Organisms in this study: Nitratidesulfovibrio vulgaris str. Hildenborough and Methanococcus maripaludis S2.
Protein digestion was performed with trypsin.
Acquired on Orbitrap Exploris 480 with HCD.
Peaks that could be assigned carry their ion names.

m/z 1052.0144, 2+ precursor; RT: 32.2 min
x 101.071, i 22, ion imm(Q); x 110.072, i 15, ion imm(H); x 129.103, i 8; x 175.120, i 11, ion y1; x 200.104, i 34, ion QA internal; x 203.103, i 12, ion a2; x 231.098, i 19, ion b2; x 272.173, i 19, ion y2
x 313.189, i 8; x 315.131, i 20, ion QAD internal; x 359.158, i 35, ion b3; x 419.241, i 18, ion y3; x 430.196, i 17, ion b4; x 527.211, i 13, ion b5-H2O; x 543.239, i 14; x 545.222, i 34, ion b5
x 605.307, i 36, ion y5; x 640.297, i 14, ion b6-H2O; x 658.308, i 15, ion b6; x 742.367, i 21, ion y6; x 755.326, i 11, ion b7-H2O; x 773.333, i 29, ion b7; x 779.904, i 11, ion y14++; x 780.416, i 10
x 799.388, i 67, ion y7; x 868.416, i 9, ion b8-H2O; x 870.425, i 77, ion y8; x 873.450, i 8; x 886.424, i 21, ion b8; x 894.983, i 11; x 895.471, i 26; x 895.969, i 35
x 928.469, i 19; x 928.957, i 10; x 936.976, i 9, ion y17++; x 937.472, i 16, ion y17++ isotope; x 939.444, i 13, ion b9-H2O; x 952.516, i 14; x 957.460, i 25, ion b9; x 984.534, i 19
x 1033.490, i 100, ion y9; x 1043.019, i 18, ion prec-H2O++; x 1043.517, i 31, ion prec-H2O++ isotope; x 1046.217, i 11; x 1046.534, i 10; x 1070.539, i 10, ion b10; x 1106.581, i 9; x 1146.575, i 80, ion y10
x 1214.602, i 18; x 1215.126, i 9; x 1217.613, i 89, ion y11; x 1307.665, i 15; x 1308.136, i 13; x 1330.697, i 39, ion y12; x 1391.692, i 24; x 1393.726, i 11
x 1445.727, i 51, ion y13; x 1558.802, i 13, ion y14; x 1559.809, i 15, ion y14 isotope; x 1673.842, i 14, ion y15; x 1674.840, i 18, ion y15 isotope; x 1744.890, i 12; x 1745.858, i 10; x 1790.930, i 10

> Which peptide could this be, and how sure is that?
TEQADLDLALYAGHGEFPR (prob. 99%)

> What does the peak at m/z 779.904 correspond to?
That peak, m/z 779.904, is y14++: the last 14 residues (LDLALYAGHGEFPR), charge 2+.

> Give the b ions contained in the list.
b2, b3, b4, b5, b6, b7, b8, b9 and b10.

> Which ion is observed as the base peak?
For m/z 1033.490, the assignment is y9: the last 9 residues (YAGHGEFPR), charge 1+.

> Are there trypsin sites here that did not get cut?
Zero missed sites.